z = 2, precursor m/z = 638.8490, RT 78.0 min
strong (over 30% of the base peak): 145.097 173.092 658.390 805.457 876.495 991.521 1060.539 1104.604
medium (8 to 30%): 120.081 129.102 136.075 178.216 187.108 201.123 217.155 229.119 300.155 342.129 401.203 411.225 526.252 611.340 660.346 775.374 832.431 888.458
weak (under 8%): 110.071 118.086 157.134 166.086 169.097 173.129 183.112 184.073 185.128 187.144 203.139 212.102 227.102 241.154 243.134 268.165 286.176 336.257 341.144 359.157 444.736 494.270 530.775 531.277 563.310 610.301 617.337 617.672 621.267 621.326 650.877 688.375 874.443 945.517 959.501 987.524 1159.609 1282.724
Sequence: TALDAFGRIDVV
How sure: 0.99
Formula: C57H93N15O18
Error: +0.9 ppm
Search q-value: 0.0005
Protein match: Peroxisomal multifunctional enzyme type 2 (HSD17B4, P51659)
Position in protein: 85-96
Organism: Homo sapiens
Explained peaks: 991.521 y(9), 876.495 y(8), 1104.604 y(10), 173.092 b(2), 805.457 y(7), 145.097 a(2), 1060.539 b(10), 658.390 y(6), 120.081 Imm-F, 201.123 LD-CO internal, 229.119 LD internal, 832.431 b(8), 300.155 ALD internal, 217.155 y(2), 401.203 b(4), 1159.609 b(11), 286.176 b(3), 118.086 y(1), 157.134 AL-CO internal, 945.517 b(9), 185.128 AL internal, 268.165 b(3)-H2O, 530.775 b(10)++

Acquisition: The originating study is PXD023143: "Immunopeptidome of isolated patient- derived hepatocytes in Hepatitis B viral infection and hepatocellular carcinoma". Sample organism: Homo sapiens. Data were acquired on peptides that had not been treated with a protease. Acquisition: HCD on Orbitrap Fusion Lumos.